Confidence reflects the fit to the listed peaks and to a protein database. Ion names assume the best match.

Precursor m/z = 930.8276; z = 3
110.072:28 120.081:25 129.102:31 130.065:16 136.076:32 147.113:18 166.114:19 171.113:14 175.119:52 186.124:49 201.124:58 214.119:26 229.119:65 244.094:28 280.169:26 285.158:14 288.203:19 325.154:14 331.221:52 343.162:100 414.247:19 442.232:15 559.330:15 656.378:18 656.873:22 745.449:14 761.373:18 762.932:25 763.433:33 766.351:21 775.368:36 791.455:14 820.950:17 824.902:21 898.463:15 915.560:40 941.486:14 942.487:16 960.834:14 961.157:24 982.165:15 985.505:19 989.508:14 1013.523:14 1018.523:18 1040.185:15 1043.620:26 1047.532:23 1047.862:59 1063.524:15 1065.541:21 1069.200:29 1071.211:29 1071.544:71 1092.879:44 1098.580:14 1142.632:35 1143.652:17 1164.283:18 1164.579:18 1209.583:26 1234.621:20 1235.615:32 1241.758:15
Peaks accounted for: no assignments
Likeliest peptide: no reliable match

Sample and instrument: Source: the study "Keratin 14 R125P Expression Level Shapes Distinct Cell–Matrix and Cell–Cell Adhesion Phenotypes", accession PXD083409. The analysed material came from Homo sapiens. The sample: material: integrin adhesion complexes from keratinocytes; time: 72 h culture; extract: DTBP-crosslinked integrin adhesion complex isolation, in-gel trypsin digestion. The proteins had been digested by trypsin. Instrument: Q Exactive HF.